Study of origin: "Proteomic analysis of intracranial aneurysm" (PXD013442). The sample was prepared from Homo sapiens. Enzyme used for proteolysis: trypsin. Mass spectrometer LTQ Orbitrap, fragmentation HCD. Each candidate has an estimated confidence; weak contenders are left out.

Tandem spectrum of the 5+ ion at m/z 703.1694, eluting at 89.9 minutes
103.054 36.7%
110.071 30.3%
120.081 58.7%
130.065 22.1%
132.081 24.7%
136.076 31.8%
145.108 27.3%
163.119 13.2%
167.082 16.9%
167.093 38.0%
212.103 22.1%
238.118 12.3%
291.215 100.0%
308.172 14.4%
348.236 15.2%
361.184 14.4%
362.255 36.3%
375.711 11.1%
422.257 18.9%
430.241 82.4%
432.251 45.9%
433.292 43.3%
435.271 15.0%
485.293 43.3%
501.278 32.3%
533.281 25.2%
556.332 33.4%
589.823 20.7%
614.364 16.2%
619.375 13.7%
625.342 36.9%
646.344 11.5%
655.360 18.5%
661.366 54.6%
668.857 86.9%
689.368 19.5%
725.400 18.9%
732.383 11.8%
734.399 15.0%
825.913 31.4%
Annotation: 110.071: imm(H) | 120.081: imm(F) | 136.076: imm(Y) | 145.108: whole tag | 435.271: y3 | 646.344: b15(3+) | 655.360: b9(2+) | 661.366: y5
Potential peptides:
1. [+144.1021]-EGIHAQQK[+144.1021]EPM[+15.9949]IGVNQELAYFYPELFR | 60%